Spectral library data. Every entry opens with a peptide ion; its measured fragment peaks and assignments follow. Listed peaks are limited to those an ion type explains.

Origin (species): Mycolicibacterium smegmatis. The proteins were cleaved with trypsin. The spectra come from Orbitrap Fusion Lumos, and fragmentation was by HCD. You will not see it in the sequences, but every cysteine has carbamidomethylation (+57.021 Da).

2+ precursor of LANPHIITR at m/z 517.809
157.133 ... 26 a2 | 185.127 ... 40 b2 | 199.180 ... 74 internal-II-CO | 227.174 ... 19 internal-II |
235.118 ... 19 internal-PH | 299.170 ... 17 b3 | 320.199 ... 100 y5^2 | 368.725 ... 95 y6^2 |
389.249 ... 20 y3 | 425.746 ... 20 y7^2 | 461.265 ... 24 y8^2 | 502.332 ... 40 y4 |
639.392 ... 25 y5 | 736.443 ... 99 y6 | 850.485 ... 25 y7
Match confidence: 0.99